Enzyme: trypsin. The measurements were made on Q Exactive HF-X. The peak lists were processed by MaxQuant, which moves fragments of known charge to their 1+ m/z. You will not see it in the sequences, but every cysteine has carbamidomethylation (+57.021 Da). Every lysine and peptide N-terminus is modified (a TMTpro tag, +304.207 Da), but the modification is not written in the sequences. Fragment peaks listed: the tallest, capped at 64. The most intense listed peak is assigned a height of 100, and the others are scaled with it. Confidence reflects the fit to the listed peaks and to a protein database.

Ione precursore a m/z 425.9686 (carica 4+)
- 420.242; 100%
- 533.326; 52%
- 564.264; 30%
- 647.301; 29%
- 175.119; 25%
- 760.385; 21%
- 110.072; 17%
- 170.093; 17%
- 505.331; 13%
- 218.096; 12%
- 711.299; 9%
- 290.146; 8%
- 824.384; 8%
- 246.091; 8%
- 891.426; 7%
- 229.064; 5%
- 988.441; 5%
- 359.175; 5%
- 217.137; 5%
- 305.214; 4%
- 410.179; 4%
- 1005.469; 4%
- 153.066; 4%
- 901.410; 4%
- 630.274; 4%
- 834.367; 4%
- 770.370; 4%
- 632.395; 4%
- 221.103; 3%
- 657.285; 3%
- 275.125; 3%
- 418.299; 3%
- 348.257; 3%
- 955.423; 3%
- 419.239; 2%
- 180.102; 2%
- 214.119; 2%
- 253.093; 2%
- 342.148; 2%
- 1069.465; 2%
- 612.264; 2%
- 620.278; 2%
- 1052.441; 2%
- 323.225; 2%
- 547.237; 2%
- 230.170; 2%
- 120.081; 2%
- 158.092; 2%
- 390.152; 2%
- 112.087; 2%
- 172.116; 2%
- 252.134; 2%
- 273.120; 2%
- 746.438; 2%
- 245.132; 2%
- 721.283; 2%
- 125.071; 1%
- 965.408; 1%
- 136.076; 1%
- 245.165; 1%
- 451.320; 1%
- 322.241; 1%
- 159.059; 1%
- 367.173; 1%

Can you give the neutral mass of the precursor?
From (m/z − 1.00728) × 4 we get 1699.845 Da.

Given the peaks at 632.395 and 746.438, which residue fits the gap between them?
The gap equals 114.043 and corresponds to asparagine (N), which has a residue mass of 114.043.

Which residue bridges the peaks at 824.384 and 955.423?
Observed 131.039, residue mass 131.040, matched to methionine (M).

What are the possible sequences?
1) DIVNMLM(+15.99)HHDR 99%

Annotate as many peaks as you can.
m/z 175.12: y1
m/z 290.15: y2
m/z 564.26: y4
m/z 711.30: y5
m/z 824.38: y6
m/z 955.42: y7
m/z 1069.47: y8
m/z 420.24: b1
m/z 533.33: b2
m/z 632.40: b3
m/z 746.44: b4
m/z 158.09: y1-17
m/z 273.12: y2-17
m/z 410.18: y3-17
m/z 547.24: y4-17
m/z 647.30: y5-64
m/z 760.39: y6-64
m/z 891.43: y7-64
m/z 1005.47: y8-64
m/z 1052.44: y8-17
m/z 505.33: a2
m/z 214.12: VN internal
m/z 217.14: ML-28 internal
m/z 218.10: NM-28 internal
m/z 245.13: ML internal
m/z 246.09: NM internal
m/z 253.09: HD internal
m/z 275.13: HH internal
m/z 359.18: NML internal
m/z 390.15: HHD internal
m/z 110.07: imm H
m/z 112.09: imm R-17
m/z 305.21: whole tag